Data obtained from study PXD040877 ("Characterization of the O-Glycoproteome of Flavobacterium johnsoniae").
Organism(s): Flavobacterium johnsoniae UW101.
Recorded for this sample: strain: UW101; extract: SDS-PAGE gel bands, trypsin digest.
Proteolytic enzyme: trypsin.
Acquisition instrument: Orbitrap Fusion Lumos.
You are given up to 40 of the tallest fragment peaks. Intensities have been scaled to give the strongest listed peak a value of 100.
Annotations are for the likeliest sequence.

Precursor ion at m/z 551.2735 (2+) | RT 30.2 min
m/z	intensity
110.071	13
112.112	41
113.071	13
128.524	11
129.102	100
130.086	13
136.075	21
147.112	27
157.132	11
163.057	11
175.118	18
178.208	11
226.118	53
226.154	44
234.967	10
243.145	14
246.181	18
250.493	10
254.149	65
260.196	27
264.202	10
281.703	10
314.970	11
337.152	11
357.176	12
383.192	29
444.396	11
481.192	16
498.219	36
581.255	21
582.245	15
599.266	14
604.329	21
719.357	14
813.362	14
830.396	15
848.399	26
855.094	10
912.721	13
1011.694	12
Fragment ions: a(1) at 112.112, a(2) at 226.154, int. NK at 243.145, b(2) at 254.149, y(2) at 260.196, b(3) at 383.192, b(4)-NH3 at 481.192, b(4) at 498.219, b(5)-H2O at 581.255, b(5)-NH3 at 582.245, b(5) at 599.266, y(5) at 604.329, y(6) at 719.357, y(7)-H2O at 830.396, y(7) at 848.399
Match: (+26.02)-INEDTENKI
Match confidence: highly likely
Modified residues: an acetaldehyde adduct on the N-terminus
Calculated mass: 1100.5350 Da
Error: -2.3 ppm
Explained intensity: 47%
Protein: 2TM domain-containing protein (Fjoh_1469, A5FJX3)
Observed mass: 1100.532 Da